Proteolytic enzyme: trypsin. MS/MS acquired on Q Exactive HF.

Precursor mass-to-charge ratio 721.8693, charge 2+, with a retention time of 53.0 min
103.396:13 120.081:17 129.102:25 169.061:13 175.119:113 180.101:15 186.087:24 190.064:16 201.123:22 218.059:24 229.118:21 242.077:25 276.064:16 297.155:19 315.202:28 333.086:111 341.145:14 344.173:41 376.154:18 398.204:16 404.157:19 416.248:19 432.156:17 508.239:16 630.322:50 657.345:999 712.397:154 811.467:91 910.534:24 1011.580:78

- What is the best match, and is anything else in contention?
  GC(+57.02)DVTVVPAQTPAK, probability 99%

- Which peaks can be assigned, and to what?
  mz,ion
129.102,y1-H2O
190.064,a2
201.123,y2-NH3
218.059,b2
297.155,int. PAQ
315.202,y3
333.086,b3
398.204,int. PAQT
404.157,a4
416.248,y4
432.156,b4
712.397,y7
811.467,y8
910.534,y9
1011.580,y10